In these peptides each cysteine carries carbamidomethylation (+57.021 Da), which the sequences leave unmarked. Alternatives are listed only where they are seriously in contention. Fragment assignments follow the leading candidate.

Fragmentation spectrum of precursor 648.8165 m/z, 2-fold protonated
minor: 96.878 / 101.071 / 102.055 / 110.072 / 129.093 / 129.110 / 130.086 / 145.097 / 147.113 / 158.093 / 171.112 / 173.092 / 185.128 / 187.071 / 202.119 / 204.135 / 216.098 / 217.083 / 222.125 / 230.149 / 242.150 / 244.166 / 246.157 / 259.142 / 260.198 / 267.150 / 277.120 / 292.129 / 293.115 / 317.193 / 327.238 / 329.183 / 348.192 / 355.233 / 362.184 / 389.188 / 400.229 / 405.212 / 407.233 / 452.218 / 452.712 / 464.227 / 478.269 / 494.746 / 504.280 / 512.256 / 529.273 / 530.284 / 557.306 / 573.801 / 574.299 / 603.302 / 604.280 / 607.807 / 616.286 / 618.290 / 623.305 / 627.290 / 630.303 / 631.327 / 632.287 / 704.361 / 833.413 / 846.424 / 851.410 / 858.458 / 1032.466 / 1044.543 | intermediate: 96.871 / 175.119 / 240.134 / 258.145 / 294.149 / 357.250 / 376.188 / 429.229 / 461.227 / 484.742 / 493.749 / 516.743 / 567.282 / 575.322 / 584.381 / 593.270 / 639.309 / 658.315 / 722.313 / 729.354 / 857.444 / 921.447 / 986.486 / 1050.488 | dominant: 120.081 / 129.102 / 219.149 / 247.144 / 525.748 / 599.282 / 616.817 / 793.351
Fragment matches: 175.12: y1 +R | 246.16: y2 +A | 317.19: y3 +A | 464.23: y4 +M[Oxidation] | 593.27: y5 +E | 722.31: y6 +E | 793.35: y7 +A | 921.45: y8 +K | 461.23: y8++ | 1050.49: y9 +E | 525.75: y9++ | 599.28: y10++ +F | 247.14: b2 +VF | 376.19: b3 +E | 504.28: b4 +K | 575.32: b5 +A | 704.36: b6 +E | 158.09: y1-NH3 | 400.23: y4-CH4SO | 529.27: y5-CH4SO | 658.32: y6-CH4SO | 729.35: y7-CH4SO | 857.44: y8-CH4SO | 429.23: y8-CH4SO++ | 452.22: y8-H2O++ | 452.71: y8-NH3++ | 986.49: y9-CH4SO | 493.75: y9-CH4SO++ | 516.74: y9-H2O++ | 567.28: y10-CH4SO++ | 557.31: b5-H2O | 219.15: a2 | 348.19: a3 | 616.82: parent-CH4SO++ | 230.15: int EK-CO | 240.13: int EK-H2O | 258.15: int EK | 277.12: int FE | 329.18: int EKA | 405.21: int FEK | 102.06: E immonium | 120.08: F immonium
Suggested sequence: VFEKAEEM[Oxidation]AAR (very high, 99%)
PTMs: oxidation on M8 | Chemical formula: C55H89N15O19S | Theoretical neutral mass: 1295.6180 Da | Error: +0.4 ppm | Explained intensity: 76% | Bonds covered: 10 of 10 | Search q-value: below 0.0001 | Neutral mass: 1295.618 Da

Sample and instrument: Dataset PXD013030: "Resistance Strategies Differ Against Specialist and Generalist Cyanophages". Sample conditions: organism: Synechococcus; treatment: cyanophage infection. The sample was digested using trypsin. For these measurements the instrument was Q Exactive and fragmentation was done by HCD.